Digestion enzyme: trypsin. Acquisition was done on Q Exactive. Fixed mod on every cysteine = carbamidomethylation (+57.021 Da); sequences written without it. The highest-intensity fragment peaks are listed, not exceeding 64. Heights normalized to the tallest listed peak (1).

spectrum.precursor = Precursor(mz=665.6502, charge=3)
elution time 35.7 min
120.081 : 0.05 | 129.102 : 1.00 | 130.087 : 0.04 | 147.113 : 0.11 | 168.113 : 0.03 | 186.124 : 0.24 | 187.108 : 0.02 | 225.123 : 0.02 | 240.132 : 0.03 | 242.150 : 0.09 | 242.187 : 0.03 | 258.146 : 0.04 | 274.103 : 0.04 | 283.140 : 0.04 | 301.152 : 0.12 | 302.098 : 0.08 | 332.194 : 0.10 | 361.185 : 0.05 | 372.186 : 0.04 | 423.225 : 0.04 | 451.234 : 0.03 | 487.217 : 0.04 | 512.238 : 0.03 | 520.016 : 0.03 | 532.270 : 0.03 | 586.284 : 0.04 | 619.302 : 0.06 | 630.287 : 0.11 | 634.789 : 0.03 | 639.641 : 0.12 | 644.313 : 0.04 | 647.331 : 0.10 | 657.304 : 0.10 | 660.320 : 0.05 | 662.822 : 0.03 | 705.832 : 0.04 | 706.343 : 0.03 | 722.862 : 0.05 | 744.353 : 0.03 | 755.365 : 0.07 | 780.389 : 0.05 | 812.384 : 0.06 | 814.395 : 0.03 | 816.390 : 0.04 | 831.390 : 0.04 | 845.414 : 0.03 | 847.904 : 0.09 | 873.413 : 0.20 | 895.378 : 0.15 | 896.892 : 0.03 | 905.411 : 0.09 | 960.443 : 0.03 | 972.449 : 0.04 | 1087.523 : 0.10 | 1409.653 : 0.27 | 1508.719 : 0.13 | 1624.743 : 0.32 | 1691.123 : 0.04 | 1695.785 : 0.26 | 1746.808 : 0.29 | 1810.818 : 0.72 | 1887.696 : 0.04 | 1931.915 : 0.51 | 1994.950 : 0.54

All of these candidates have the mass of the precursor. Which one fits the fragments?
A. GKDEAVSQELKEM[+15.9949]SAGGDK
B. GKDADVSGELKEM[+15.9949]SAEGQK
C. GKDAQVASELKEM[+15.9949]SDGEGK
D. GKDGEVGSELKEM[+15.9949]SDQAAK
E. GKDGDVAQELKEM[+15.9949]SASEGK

The answer is B.

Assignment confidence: firm, 99%
Ion assignments: 129.102 y1-18, 1409.653 y13, 186.124 b2, 873.413 y17-64^2, 895.378 y8, 1508.719 y14, 301.152 b3, 147.113 y1, 332.194 y3, 905.411 y17^2, 847.904 y16^2, 302.098 DAD internal, 812.384 y15^2, 619.302 y6, 274.103 SGE internal, 283.140 b3-18, 487.217 b5, 130.087 y1-17, 258.146 y2-17, 644.313 precursor-64^3, 586.284 b6, 372.186 b4, 972.449 b10, 960.443 y18-18^2, 532.270 y5, 896.892 y17-17^2, 512.238 y9^2, 168.113 b2-18